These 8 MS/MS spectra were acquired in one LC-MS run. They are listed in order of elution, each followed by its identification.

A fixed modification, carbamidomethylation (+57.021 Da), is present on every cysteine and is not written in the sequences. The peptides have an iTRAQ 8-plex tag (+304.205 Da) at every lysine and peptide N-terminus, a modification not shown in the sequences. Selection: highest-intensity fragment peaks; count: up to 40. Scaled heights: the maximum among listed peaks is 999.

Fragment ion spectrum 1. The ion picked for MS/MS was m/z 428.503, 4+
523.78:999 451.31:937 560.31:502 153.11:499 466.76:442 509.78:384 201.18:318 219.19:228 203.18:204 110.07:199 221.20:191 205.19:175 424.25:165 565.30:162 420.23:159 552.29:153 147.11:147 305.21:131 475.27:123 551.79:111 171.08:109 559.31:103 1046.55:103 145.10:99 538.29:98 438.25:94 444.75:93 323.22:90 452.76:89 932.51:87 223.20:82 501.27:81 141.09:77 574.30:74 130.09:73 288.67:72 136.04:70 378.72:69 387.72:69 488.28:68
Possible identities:
#1 DRPTTGNTLK, firm, 99%
PTMs: only the fixed ones; Matched intensity: 46%; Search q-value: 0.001; Neutral mass: 1709.983 Da
Ions assigned: 451.31 [y1] | 420.23 [b1] | 288.67 [b2(2+)] | 387.72 [b4(2+)] | 438.25 [b5(2+)] | 932.51 [b6] | 466.76 [b6(2+)] | 1046.55 [b7] | 523.78 [b7(2+)] | 574.30 [b8(2+)] | 559.31 [b2-17] | 378.72 [b4-18(2+)] | 565.30 [b8-18(2+)] | 424.25 [p-17(4+)] | 305.21 [intact tag]

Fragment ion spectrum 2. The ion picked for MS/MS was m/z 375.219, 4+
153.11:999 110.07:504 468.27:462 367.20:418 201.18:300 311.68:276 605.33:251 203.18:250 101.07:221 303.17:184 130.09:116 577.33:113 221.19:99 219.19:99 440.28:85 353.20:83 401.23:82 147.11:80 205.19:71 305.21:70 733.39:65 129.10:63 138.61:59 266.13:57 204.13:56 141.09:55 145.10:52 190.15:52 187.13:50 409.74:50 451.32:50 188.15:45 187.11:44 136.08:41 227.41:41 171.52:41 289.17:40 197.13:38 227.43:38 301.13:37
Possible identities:
#1 YHQIGSGK, good, 90%
PTMs: only the fixed ones; Matched intensity: 43%; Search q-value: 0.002; Neutral mass: 1496.847 Da
Ions assigned: 451.32 [y1] | 468.27 [b1] | 605.33 [b2] | 303.17 [b2(2+)] | 733.39 [b3] | 367.20 [b3(2+)] | 440.28 [a1] | 577.33 [a2] | 101.07 [immonium Q] | 110.07 [immonium H] | 136.08 [immonium Y] | 305.21 [intact tag]

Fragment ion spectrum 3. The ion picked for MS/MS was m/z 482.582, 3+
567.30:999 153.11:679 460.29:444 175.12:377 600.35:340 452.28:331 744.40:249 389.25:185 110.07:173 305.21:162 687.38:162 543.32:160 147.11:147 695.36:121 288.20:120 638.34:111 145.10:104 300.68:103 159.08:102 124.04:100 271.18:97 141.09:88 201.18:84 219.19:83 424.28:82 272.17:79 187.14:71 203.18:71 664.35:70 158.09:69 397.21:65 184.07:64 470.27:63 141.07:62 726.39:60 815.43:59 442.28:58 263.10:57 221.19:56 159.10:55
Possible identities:
#1 FDAGSGM[Oxidation]ATIR, firm, 99%
PTMs: oxidation on M7; Matched intensity: 61%; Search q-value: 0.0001; Neutral mass: 1444.724 Da
Ions assigned: 175.12 [y1] | 288.20 [y2] | 389.25 [y3] | 460.29 [y4] | 664.35 [y6] | 452.28 [b1] | 567.30 [b2] | 638.34 [b3] | 695.36 [b4] | 158.09 [y1-17] | 271.18 [y2-17] | 442.28 [y4-18] | 543.32 [y5-64] | 600.35 [y6-64] | 687.38 [y7-64] | 744.40 [y8-64] | 815.43 [y9-64] | 424.28 [a1]

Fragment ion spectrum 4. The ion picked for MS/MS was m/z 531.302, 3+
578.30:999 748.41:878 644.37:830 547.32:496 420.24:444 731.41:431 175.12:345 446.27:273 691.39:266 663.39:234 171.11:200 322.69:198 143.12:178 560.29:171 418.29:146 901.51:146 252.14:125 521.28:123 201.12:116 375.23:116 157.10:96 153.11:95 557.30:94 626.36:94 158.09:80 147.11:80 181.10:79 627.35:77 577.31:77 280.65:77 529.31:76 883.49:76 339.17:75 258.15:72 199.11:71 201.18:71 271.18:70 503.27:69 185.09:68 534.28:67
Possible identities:
#1 DTGLGLSPTASLR, firm, 99%
PTMs: only the fixed ones; Matched intensity: 89%; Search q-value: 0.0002; Neutral mass: 1590.884 Da
Ions assigned: 175.12 [y1] | 375.23 [y3] | 446.27 [y4] | 547.32 [y5] | 644.37 [y6] | 322.69 [y6(2+)] | 731.41 [y7] | 901.51 [y9] | 420.24 [b1] | 521.28 [b2] | 578.30 [b3] | 691.39 [b4] | 748.41 [b5] | 158.09 [y1-17] | 271.18 [y2-17] | 529.31 [y5-18] | 626.36 [y6-18] | 627.35 [y6-17] | 883.49 [y9-18] | 503.27 [b2-18] | 560.29 [b3-18] | 663.39 [a4] | 143.12 [int(GL-28)] | 157.10 [int(SP-28)] | 171.11 [int(GL)] | 181.10 [int(PT-18)] | 185.09 [int(SP)] | 199.11 [int(PT)] | 201.12 [int(LS)] | 258.15 [int(GLS)]

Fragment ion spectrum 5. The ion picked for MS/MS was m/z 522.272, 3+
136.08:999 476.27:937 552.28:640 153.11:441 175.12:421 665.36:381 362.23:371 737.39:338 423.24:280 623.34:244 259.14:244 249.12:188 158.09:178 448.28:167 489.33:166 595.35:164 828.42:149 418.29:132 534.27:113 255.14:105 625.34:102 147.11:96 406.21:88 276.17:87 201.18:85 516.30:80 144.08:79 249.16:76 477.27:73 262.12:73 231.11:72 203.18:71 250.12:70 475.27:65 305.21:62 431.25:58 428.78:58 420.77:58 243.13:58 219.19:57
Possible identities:
#1 GNFNYIEFTR, firm, 99%
PTMs: only the fixed ones; Matched intensity: 76%; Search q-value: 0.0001; Neutral mass: 1563.794 Da
Ions assigned: 175.12 [y1] | 276.17 [y2] | 423.24 [y3] | 552.28 [y4] | 665.36 [y5] | 828.42 [y6] | 362.23 [b1] | 476.27 [b2] | 623.34 [b3] | 737.39 [b4] | 158.09 [y1-17] | 259.14 [y2-17] | 406.21 [y3-17] | 534.27 [y4-18] | 448.28 [a2] | 595.35 [a3] | 231.11 [int(FT-18)] | 243.13 [int(IE)] | 249.12 [int(FT)] | 262.12 [int(NF)] | 136.08 [immonium Y]

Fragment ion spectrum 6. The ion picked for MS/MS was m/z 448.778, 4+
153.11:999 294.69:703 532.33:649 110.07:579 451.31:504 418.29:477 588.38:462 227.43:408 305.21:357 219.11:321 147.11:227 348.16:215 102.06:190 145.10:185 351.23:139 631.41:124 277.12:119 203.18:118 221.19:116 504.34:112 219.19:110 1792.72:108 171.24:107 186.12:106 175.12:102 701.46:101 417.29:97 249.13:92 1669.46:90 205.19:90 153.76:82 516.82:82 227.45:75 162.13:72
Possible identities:
#1 LNVEFALIHK, firm, 99%
PTMs: only the fixed ones; Matched intensity: 53%; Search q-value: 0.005; Neutral mass: 1791.083 Da
Ions assigned: 588.38 [y2] | 294.69 [y2(2+)] | 701.46 [y3] | 351.23 [y3(2+)] | 516.82 [y6(2+)] | 418.29 [b1] | 532.33 [b2] | 631.41 [b3] | 504.34 [a2] | 219.11 [int(FA)] | 277.12 [int(EF)] | 102.06 [immonium E] | 110.07 [immonium H] | 305.21 [intact tag]

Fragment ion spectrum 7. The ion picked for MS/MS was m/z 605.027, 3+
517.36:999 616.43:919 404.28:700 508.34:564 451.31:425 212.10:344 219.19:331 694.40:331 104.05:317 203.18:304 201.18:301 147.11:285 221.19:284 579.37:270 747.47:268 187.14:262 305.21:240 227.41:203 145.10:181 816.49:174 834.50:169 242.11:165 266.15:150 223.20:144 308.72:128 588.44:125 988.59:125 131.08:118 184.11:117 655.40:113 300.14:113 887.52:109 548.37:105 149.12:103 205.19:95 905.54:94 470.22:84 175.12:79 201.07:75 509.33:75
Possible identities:
#1 VIVMSATLDAGK, firm, 99%
PTMs: only the fixed ones; Matched intensity: 57%; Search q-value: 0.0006; Neutral mass: 1812.059 Da
Ions assigned: 451.31 [y1] | 508.34 [y2] | 579.37 [y3] | 694.40 [y4] | 404.28 [b1] | 517.36 [b2] | 616.43 [b3] | 747.47 [b4] | 834.50 [b5] | 905.54 [b6] | 816.49 [b5-18] | 887.52 [b6-18] | 588.44 [a3] | 104.05 [immonium M] | 305.21 [intact tag]

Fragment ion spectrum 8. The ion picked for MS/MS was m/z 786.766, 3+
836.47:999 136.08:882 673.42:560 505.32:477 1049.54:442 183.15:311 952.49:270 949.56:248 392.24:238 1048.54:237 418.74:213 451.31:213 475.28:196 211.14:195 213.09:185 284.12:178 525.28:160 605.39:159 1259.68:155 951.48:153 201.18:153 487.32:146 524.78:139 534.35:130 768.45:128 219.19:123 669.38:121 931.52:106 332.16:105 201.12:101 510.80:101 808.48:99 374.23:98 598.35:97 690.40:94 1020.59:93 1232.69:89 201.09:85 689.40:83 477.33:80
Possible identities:
#1 SIPAYLAETLYYAM[Oxidation]K, firm, 99%
PTMs: oxidation on M14; Matched intensity: 63%; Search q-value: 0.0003; Neutral mass: 2357.276 Da
Ions assigned: 451.31 [y1] | 598.35 [y2] | 669.38 [y3] | 392.24 [b1] | 505.32 [b2] | 673.42 [b4] | 836.47 [b5] | 949.56 [b6] | 1020.59 [b7] | 534.35 [y2-64] | 605.39 [y3-64] | 768.45 [y4-64] | 931.52 [y5-64] | 487.32 [b2-18] | 1232.69 [b9-18] | 477.33 [a2] | 808.48 [a5] | 183.15 [int(IP-28)] | 201.09 [int(AE)] | 211.14 [int(IP)] | 136.08 [immonium Y]

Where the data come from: Organism(s): Capra hircus. Conditions of this sample: strain: Anhui white goat; material: ovary; itraq mix: prepubertal and pubertal ovaries. Protease used: trypsin. Mass spectrometer: Q Exactive HF.